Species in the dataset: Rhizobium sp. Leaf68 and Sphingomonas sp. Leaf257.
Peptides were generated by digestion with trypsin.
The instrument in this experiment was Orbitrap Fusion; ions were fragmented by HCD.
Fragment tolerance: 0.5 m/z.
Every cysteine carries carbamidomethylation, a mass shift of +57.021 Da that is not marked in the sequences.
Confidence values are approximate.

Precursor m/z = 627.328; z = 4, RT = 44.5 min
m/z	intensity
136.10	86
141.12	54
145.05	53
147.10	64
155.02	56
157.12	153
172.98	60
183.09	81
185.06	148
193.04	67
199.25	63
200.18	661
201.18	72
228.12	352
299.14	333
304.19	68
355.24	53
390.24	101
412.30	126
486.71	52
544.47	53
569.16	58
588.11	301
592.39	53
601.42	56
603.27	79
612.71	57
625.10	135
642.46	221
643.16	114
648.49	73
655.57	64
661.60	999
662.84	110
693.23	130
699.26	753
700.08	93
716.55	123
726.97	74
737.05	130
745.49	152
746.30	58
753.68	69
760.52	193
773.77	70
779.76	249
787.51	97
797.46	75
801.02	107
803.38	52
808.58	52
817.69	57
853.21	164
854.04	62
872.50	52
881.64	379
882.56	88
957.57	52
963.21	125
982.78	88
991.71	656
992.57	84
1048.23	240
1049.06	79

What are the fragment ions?
147.10,y1 +K
390.24,y4 +SGV
544.47,y10²⁺
648.49,y12²⁺ +AH
853.21,y16²⁺
881.64,y17²⁺ +G
588.11,y17³⁺
963.21,y18²⁺ +Y
991.71,y19²⁺ +G
1048.23,y20²⁺ +L
699.26,y20³⁺
760.52,y22³⁺ +AI
228.12,b2 +NI
299.14,b3 +A
412.30,b4 +I
787.51,b23³⁺
200.18,a2
661.60,y19³⁺ or y6
745.49,b7 or y14²⁺
136.10,immonium Y

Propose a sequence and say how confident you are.
NIAILGYGSQGHAHAQNLRDSGVK - 0.99

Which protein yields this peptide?
Ketol-acid reductoisomerase (ilvC, A0ABU5LRT0, Sphingomonas sanguinis), residues 18 to 41.

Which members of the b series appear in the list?
b2, b3, b4 and b23.